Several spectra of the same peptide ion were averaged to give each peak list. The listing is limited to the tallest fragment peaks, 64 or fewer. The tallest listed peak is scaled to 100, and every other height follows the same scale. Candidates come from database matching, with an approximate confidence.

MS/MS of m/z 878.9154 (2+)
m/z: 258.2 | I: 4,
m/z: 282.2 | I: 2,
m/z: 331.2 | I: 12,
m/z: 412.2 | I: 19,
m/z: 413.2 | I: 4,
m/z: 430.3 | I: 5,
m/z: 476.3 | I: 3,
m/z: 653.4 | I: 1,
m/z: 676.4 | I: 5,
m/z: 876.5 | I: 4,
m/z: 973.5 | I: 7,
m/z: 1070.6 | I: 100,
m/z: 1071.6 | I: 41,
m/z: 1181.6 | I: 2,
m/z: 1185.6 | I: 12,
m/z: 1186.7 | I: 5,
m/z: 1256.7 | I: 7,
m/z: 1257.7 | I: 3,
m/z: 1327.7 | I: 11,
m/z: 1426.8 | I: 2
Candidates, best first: {"NDTVAADPPSLAEAEEK": "very high"}
PTMs: none | Formula: C73H117N19O31 | Bonds covered: 9 of 16
Peak assignments:
- 258.2: y2-H2O
- 331.2: b3
- 412.2: b4-H2O
- 430.3: b4
- 476.3: y4
- 676.4: y6
- 876.5: y8
- 973.5: y9
- 1070.6: y10
- 1071.6: y10 M+1
- 1185.6: y11
- 1186.7: y11 M+1
- 1256.7: y12
- 1257.7: y12 M+1
- 1327.7: y13
- 1426.8: y14

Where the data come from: The sample was sourced from Zea mays. Fragmentation mode: HCD. Fragment masses are of low resolution, good to about 0.5 m/z.